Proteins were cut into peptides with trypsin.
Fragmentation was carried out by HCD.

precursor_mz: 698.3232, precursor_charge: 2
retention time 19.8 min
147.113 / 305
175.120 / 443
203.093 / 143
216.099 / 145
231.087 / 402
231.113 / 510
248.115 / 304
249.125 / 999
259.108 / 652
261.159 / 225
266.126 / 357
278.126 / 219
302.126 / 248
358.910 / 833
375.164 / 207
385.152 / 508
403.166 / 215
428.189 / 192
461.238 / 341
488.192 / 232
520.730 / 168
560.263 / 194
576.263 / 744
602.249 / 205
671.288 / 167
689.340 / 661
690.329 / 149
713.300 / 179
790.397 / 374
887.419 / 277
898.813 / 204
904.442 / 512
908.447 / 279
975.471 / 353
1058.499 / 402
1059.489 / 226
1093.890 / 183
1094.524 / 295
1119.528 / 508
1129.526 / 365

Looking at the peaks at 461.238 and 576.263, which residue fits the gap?
The separation is 115.025, consistent with aspartate (D) at residue mass 115.027.

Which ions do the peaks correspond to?
* 147.11 = y1
* 216.10 = int NT
* 249.13 = a2
* 259.11 = b2-H2O
* 261.16 = y2
* 403.17 = b4-H2O
* 461.24 = y4
* 560.26 = y11²⁺
* 576.26 = y5
* 689.34 = y6
* 790.40 = y7
* 887.42 = y8-NH3
* 904.44 = y8
* 975.47 = y9
* 1119.53 = y11

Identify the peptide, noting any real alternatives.
1) EFGSANTIDEANK | near certain

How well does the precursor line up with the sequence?
Calculated m/z 698.3230 implies an error of +0.3 ppm.

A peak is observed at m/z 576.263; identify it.
Identity of m/z 576.263: y5 - the last 5 residues (DEANK), charge 1+.

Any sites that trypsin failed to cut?
None.

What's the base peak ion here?
The ion observed at m/z 249.125 is a2. It represents the first 2 residues (EF), charge 1+, minus CO.